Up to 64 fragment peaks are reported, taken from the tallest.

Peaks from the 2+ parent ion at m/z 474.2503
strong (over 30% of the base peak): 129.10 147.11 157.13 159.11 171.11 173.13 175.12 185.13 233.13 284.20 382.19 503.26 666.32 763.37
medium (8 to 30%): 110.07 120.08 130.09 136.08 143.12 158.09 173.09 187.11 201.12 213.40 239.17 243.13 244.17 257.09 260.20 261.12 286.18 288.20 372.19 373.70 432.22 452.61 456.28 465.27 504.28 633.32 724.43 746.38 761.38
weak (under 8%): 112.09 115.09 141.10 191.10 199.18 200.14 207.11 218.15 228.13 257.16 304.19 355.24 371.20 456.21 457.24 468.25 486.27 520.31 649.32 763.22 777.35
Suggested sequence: LAPYAQER
Match probability: 0.98
Next best: n/a
Modified residues: none
Error: -1.2 ppm
Explained intensity: 37%
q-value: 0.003
Protein match: Apolipoprotein Ea (apoea, Q503V2)
Protein's organism: Danio rerio
Order not fixed by the main ion series: L1-A2, Q6-E7
Annotated peaks: 112.09 (imm. R-NH3) | 136.08 (imm. Y) | 157.13 (a(2)) | 158.09 (y(1)-NH3) | 175.12 (y(1)) | 185.13 (b(2)) | 382.19 (y(6)++) | 432.22 (y(3)) | 503.26 (y(4)) | 666.32 (y(5)) | 763.37 (y(6))

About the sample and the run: Sample: Danio rerio. Experimental condition: material: gastrointestinal tract. Digestion: trypsin. Spectra were acquired by HCD fragmentation; the instrument was Q Exactive HF.